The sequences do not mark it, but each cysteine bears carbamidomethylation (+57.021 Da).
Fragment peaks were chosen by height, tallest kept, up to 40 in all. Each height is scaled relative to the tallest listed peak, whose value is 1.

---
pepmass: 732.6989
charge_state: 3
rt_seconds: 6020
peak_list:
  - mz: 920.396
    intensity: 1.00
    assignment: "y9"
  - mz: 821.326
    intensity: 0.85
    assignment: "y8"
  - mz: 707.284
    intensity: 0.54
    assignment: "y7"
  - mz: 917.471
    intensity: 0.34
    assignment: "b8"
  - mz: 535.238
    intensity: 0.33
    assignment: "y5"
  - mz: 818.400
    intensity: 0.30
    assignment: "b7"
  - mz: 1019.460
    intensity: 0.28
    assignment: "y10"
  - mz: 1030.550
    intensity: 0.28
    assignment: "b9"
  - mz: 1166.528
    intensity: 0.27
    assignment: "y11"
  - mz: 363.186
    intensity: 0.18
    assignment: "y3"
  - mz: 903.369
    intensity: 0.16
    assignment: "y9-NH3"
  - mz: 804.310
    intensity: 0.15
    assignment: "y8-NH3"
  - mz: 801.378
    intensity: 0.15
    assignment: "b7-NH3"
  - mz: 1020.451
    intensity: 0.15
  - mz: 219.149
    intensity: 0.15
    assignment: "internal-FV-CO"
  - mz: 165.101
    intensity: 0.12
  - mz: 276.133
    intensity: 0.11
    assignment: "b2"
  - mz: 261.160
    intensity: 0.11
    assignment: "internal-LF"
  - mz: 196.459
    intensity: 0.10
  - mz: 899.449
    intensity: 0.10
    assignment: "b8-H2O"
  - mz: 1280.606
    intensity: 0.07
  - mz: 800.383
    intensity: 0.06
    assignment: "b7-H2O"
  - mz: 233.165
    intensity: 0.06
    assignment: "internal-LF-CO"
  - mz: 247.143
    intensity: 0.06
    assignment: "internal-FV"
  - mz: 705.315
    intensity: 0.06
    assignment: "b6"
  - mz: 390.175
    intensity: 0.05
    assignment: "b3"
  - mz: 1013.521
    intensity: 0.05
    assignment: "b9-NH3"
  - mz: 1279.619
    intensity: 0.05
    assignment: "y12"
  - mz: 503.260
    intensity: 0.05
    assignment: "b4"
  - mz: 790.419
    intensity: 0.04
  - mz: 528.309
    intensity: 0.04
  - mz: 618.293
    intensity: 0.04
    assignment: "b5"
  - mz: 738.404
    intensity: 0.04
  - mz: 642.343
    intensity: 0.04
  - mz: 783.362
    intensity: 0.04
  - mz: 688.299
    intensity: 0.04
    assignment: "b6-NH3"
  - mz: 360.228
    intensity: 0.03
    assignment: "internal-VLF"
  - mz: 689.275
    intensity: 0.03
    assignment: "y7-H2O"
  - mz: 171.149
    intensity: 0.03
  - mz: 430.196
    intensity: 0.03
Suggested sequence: FQNIDSLVLFVVNGDGDSEK - 99%
Modifications: none; Formula: C97H150N24O34; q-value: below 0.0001; Protein's organism: Sordaria macrospora; Measured neutral mass: 2195.075 Da; Stretches of unproven order: F1-Q2, G14-D15, G16-D17, S18-K20

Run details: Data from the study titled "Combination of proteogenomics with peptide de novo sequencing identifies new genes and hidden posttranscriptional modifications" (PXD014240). Taxonomy: Sordaria macrospora. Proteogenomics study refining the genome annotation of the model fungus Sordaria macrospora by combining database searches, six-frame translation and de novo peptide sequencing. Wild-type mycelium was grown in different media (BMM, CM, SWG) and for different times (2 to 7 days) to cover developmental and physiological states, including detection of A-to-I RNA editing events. The sample: strain: R19027 (wild type); genotype: wild type; genome: PRJNA391581; material: mycelium; time: 7 days; medium: BMM liquid medium; method: trypsin digestion, pH 8. Digested with trypsin.